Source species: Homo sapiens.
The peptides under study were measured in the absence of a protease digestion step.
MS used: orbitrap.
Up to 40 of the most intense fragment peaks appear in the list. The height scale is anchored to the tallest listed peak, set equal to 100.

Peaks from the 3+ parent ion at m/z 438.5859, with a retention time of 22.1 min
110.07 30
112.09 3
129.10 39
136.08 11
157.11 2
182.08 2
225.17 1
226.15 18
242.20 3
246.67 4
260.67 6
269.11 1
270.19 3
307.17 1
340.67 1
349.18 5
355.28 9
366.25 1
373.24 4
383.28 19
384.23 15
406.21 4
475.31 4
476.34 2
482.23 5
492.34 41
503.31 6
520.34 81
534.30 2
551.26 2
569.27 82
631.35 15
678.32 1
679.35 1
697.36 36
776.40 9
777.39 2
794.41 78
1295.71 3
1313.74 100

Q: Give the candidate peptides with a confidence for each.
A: RLIHPKSGRSY
Confidence: high

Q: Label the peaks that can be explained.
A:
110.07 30 imm(H)
112.09 3 imm(R-NH3)
129.10 39 ?
136.08 11 imm(Y)
157.11 2 ?
182.08 2 y(1)
225.17 1 ?
226.15 18 internal PK
242.20 3 a(2)
246.67 4 ?
260.67 6 b(4)^2
269.11 1 y(2)
270.19 3 b(2)
307.17 1 ?
340.67 1 y(6)-NH3^2
349.18 5 y(6)^2
355.28 9 a(3)
366.25 1 b(3)-NH3
373.24 4 b(6)^2
383.28 19 b(3)
384.23 15 ?
406.21 4 ?
475.31 4 ?
476.34 2 ?
482.23 5 y(4)
492.34 41 a(4)
503.31 6 b(4)-NH3
520.34 81 b(4)
534.30 2 ?
551.26 2 y(5)-H2O
569.27 82 y(5)
631.35 15 ?
678.32 1 ?
679.35 1 y(6)-H2O
697.36 36 y(6)
776.40 9 y(7)-H2O
777.39 2 y(7)-NH3
794.41 78 y(7)
1295.71 3 ?
1313.74 100 prec

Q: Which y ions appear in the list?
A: y1, y2, y4, y5, y6 and y7.

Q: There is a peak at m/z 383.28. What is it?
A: m/z 383.28 is b(3): the first 3 residues (RLI), charge 1+.